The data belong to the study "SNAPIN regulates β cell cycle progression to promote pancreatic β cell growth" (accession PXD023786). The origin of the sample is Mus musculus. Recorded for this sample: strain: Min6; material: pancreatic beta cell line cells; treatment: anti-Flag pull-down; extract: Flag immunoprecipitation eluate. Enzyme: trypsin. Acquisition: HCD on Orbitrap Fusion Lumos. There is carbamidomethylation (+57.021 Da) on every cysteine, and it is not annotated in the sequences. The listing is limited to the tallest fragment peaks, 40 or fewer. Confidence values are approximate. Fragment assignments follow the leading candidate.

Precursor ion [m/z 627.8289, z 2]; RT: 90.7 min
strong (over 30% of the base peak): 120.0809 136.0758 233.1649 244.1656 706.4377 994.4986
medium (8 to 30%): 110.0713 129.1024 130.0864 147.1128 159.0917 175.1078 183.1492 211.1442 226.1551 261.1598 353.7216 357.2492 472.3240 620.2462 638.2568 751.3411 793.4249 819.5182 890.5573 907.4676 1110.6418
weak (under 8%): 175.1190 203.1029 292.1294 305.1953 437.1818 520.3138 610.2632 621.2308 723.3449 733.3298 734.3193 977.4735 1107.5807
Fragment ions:
147.1128: y1 +K
244.1656: y2 +P
357.2492: y3 +I
520.3138: y4 +Y
793.4249: y6 +SW
907.4676: y7 +N
994.4986: y8 +S
1107.5807: y9 +L
261.1598: b2 +FL
129.1024: y1-18
130.0864: y1-17
226.1551: y2-18
977.4735: y8-17
233.1649: a2
183.1492: internal IP-28
211.1442: internal IP
437.1818: internal SWY
120.0809: imm(F)
136.0758: imm(Y)
159.0917: imm(W)
Best match: FLSNSWYIPK (99%)
Modifications: none
Elemental formula: C62H87N13O15
Explained intensity: 70%
Bond coverage: 8 of 9
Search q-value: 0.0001
Protein match: F-box only protein 30 (Fbxo30, Q8BJL1)
Organism: Mus musculus